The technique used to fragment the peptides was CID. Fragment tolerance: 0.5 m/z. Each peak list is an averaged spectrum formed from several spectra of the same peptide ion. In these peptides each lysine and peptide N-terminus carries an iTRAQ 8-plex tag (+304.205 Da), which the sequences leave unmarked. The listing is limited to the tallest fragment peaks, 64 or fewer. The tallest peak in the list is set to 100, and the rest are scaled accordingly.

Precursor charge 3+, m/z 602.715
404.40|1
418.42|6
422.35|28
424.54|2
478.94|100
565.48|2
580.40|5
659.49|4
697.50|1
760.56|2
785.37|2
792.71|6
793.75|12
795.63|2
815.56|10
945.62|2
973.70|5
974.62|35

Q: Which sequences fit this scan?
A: {"LQITTLPNGLK": "very high, 99%"}

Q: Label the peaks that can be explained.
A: {"b1": 418.42, "b5-H2O(2+)": 422.35, "b6-H2O(2+)": 478.94, "y8-H2O(2+)": 565.48, "b3": 659.49, "b4": 760.56, "y5-NH3": 815.56, "y6": 945.62, "b6": 974.62}

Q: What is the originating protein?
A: Probable mitochondrial-processing peptidase subunit alpha-1, mitochondrial (MPPalpha1, Q9ZU25), residues 78 to 88.

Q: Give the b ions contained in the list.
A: b1, b3, b4 and b6.